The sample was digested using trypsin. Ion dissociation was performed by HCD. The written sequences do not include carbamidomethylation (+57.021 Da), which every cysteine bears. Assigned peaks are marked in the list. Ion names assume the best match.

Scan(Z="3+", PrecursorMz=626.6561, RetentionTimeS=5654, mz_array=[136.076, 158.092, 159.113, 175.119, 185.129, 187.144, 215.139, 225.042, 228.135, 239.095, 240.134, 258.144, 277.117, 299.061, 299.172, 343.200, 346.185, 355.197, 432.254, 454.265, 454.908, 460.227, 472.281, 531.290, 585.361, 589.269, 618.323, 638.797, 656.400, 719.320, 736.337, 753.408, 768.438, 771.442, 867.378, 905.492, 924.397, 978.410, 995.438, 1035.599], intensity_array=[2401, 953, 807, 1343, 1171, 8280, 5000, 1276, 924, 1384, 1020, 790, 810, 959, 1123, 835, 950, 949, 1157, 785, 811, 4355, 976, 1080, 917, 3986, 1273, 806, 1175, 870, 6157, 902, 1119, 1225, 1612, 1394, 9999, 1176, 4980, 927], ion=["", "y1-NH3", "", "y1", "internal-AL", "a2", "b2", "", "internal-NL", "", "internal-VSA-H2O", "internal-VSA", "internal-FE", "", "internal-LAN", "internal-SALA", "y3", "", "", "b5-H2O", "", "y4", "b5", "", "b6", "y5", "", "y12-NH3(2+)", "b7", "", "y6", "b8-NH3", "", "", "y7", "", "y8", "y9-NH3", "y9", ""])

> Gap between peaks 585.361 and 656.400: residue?
Measured gap 71.039 versus residue mass 71.037: a match to alanine (A).

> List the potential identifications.
TLVSALANLAGMFENGNR (99%)